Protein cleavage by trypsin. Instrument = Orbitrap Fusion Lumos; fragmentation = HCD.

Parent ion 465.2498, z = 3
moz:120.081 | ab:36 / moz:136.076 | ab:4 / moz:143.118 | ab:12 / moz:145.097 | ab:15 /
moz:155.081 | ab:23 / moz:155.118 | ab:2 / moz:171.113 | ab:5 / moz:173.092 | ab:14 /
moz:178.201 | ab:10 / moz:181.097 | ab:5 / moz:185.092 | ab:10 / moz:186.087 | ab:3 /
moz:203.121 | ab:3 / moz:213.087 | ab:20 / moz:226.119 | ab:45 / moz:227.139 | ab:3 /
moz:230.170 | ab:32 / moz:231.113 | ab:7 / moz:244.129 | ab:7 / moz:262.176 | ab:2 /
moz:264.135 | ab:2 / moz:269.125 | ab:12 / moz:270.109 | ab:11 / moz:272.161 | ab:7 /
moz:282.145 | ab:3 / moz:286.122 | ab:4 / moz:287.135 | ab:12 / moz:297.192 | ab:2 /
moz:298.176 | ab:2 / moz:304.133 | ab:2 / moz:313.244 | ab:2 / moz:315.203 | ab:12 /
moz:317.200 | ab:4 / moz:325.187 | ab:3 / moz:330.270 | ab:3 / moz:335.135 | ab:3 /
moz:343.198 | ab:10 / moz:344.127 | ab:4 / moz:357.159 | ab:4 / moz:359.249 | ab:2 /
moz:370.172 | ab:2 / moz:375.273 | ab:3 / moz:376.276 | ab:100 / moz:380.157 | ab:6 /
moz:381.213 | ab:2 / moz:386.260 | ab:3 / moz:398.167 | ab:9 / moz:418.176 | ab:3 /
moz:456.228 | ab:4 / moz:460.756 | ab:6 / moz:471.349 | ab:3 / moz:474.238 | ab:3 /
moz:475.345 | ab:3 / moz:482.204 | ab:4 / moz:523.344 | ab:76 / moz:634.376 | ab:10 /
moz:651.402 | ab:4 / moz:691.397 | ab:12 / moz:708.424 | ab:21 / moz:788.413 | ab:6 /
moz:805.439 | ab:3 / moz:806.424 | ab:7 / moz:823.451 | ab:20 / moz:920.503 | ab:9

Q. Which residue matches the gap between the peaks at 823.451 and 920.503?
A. Subtraction gives 97.052, which matches the residue mass of proline (P) (97.053).

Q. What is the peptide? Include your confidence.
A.
1. ATAVMPDGQFK[+229.1629] (0.99)

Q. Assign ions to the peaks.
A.
ion	m/z
y1	376.276
y2	523.344
y2²⁺	262.176
y3	651.402
y4	708.424
y5	823.451
y6	920.503
y6²⁺	460.756
b2	173.092
b3	244.129
b4	343.198
b5	474.238
y1-NH3	359.249
y3-NH3	634.376
y4-NH3	691.397
y5-H2O	805.439
y5-NH3	806.424
b2-H2O	155.081
b3-H2O	226.119
b4-H2O	325.187
b5-H2O	456.228
a2	145.097
a4	315.203
int(AV-CO)	143.118
int(AV)	171.113
int(PD-CO)	185.092
int(GQ)	186.087
int(PD)	213.087
int(PDG)	270.109
int(TAV)	272.161
int(MPD)	344.127
int(PDGQ)	398.167
Imm-F	120.081
cleaved tag	230.170

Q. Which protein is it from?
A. Peroxiredoxin-1 (Prdx1, P35700), residues 17 to 27.

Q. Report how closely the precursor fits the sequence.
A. Expected m/z 465.2498; deviation +0.1 ppm.